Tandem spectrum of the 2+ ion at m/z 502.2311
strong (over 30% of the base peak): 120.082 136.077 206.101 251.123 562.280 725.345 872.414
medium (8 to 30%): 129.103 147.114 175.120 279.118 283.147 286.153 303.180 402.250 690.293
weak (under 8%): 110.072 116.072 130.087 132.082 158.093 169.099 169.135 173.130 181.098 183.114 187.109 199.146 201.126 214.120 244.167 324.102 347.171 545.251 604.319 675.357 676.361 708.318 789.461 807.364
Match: MFYC(cam)VQR - 99%
Formula: C44H66N12O11S2
Explained intensity: 72%
Backbone bonds with an ion: 6 of 6
Precursor neutral mass: 1002.448 Da
Residues whose order the peaks leave open: none
Fragment matches:
Imm-F 120.082
Imm-Y 136.077
y1-NH3 158.093
y1 175.120
a2 251.123
b2 279.118
y2-NH3 286.153
y2 303.180
int YC(cam) 324.102
y3 402.250
y4-NH3 545.251
y4 562.280
y5-NH3 708.318
y5 725.345
y6 872.414

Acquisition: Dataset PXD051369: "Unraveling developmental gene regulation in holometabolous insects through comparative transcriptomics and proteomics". Sample from Bombyx mori. Recorded for this sample: material: whole animal; time: egg, freshly laid (white); stage: egg. Cleavage enzyme: trypsin. Acquisition details: instrument Orbitrap Exploris 480, fragmentation HCD.